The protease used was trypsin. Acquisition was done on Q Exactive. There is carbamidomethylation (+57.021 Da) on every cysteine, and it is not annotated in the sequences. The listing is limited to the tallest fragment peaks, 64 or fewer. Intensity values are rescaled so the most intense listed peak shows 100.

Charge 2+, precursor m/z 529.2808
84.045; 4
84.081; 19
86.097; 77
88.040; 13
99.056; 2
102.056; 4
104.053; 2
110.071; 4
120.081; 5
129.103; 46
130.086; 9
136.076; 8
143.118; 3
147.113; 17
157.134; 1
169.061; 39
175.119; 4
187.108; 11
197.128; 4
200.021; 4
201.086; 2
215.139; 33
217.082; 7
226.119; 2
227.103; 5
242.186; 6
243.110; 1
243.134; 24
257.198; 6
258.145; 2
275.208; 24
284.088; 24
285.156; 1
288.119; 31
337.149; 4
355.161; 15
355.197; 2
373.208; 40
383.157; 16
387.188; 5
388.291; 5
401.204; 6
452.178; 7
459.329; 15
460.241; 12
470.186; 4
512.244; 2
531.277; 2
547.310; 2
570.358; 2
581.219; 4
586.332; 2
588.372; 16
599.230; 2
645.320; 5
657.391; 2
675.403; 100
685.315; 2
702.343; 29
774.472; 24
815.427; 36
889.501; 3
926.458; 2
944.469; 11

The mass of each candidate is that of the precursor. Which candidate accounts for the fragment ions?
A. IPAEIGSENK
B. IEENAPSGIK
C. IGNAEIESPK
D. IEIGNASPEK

IEIGNASPEK, choice D. Matching b and y ions: 2 for A, 4 for B, 4 for C and 9 for D.

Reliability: high, 99%
Fragment assignments: y1 at 147.113, y3 at 373.208, y4 at 460.241, y5 at 531.277, y6 at 645.320, y7 at 702.343, y8 at 815.427, y9 at 944.469, b2 at 243.134, y1-H2O at 129.103, y1-NH3 at 130.086, y2-H2O at 258.145, y3-H2O at 355.197, y7-NH3 at 685.315, y9-H2O at 926.458, a2 at 215.139, internal GNA at 243.110, internal IGN at 285.156, E-H2O immonium at 84.045, K-NH3 immonium at 84.081, L/I immonium at 86.097, E immonium at 102.056